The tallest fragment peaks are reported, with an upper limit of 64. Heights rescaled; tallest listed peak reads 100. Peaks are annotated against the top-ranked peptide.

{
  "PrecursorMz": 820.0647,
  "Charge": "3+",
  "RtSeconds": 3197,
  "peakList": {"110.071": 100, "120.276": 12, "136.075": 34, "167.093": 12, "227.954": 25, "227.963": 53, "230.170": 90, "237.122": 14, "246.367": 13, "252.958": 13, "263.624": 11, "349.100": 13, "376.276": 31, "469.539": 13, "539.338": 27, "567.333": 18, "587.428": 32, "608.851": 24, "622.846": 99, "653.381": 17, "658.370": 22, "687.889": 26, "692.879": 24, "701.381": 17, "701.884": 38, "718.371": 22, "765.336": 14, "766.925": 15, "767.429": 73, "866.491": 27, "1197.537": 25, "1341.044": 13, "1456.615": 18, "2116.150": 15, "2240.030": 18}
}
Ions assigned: 376.276 y1; 539.338 y2; 653.381 y3; 767.429 y4; 866.491 y5; 718.371 b4; 1197.537 b8; 110.071 H immonium; 136.075 Y immonium; 230.170 cleaved tag
Proposed peptide: (tmt)-WSSQNSYDSNGHVNNYK(tmt)
Match probability: 90%
Modified residues: a TMT 6/10/11-plex tag on the N-terminus and a TMT 6/10/11-plex tag on K17 | Chemical formula: C101[13C]8H158N28[15N]2O35 | Error: +0.3 ppm | Cleavages seen: 7 of 16 | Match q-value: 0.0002 | Protein: Fondue, isoform B (fon, Q9VIX7) | Protein positions: 522-538 | Protein's organism: Drosophila melanogaster | Observed mass: 2457.172 Da | Order not fixed by the main ion series: W1-Q4, N5-D8, S9-H12

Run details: Sample from Drosophila melanogaster. The sample: material: embryos; time: 18-24 h after egg laying; extract: anti-HA immunoprecipitation; mixed conditions: BRWD3-HA IP and Oregon-R control IP, 3 replicates each. Digested with trypsin. The fragmentation method was HCD, and the measurements were made on Orbitrap Fusion.